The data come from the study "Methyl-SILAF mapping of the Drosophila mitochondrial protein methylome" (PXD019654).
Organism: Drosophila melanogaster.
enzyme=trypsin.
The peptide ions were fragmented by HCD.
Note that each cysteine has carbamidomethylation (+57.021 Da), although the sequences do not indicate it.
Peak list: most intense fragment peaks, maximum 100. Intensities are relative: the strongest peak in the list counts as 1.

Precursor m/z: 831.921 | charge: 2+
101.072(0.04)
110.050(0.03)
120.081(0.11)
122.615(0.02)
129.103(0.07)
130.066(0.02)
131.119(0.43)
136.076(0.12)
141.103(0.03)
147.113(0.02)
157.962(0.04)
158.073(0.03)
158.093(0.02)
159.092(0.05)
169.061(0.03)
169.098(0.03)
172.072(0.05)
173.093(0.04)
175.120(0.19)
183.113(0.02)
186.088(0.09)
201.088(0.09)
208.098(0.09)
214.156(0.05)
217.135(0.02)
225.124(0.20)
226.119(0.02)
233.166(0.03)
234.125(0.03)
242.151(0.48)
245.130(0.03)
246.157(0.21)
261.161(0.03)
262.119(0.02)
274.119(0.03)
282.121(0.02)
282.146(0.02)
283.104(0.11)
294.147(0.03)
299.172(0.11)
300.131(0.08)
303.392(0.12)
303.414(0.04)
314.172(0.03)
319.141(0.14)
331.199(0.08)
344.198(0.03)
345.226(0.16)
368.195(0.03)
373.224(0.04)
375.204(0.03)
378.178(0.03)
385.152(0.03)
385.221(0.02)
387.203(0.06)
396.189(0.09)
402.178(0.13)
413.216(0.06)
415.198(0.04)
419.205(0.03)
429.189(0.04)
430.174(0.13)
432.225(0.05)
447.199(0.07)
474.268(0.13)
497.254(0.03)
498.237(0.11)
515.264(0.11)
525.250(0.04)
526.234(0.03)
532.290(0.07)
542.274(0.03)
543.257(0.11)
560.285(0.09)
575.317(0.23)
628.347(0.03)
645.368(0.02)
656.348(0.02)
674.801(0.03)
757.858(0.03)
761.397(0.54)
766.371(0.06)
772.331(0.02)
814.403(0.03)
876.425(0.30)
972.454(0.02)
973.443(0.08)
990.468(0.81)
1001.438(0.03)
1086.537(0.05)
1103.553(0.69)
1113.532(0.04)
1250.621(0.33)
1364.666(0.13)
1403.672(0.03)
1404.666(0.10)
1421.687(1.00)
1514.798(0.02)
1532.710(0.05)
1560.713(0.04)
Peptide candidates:
* IQGNFLNDWTEVAR, probability 99%
Modifications: none; Elemental formula: C74H111N21O23; Monoisotopic mass: 1661.8162 Da; Explained intensity: 72%; Cleavages seen: 12 of 13; From protein: Probable enoyl-CoA hydratase, mitochondrial (Echs1, Q7JR58); Residues: 117-130; Residues whose order the peaks leave open: I1-Q2
Peak labels: 1421.687 is y12; 990.468 is y8; 1103.553 is y9; 761.397 is y6; 242.151 is b2; 1250.621 is y10; 876.425 is y7; 575.317 is y5; 246.157 is y2; 225.124 is b2-NH3; 175.120 is y1; 345.226 is y3; 319.141 is int GNF; 1364.666 is y11; 474.268 is y4; 120.081 is imm F; 299.172 is b3; 543.257 is b5-NH3; 1404.666 is y12-NH3; 186.088 is int QG; 396.189 is b4-NH3; 560.285 is b5; 300.131 is int QGN; 973.443 is y8-NH3; 532.290 is a5; 447.199 is int QGNF; 413.216 is b4; 766.371 is y13-H2O++; 172.072 is int GN; 432.225 is int GNFL; 159.092 is imm W; 214.156 is a2; 1532.710 is y13-NH3; 101.072 is imm Q; 375.204 is int NFL; 233.166 is int FL-CO; 542.274 is b5-H2O; 261.161 is int FL; 234.125 is int NF-CO; 1403.672 is y12-H2O; 385.221 is a4; 158.093 is y1-NH3; 972.454 is y8-H2O; 656.348 is b6-NH3; 262.119 is int NF; 282.146 is b3-NH3